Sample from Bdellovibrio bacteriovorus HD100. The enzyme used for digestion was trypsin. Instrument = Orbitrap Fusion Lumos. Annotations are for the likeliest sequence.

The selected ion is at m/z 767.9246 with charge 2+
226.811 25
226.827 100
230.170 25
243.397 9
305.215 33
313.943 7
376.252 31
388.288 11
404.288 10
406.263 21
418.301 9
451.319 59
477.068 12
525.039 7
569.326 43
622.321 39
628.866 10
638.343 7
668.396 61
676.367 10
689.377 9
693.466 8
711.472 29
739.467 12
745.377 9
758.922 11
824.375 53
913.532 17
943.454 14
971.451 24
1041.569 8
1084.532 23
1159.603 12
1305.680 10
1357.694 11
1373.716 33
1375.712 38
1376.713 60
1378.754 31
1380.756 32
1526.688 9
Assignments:
ion	m/z
y1	451.32
y3	711.47
y5	913.53
y7	1159.60
b1	376.25
b3	622.32
b5	824.38
b6	971.45
b7	1084.53
y3-H2O	693.47
a6	943.45
precursor-H2O^2	758.92
intact tag	305.22
Best hit: (+304.21)-AMDSDFLK(+304.21) (0.95)
Formula: C56[13C]14H113N11[15N]4O20S; Calculated mass: 1533.8358 Da; Precursor mass error: -0.8 ppm; Explained intensity: 36%; Bonds covered: 5 of 7; Organism: Bdellovibrio bacteriovorus; Order not shown by the fragments: M2-D3, S4-D5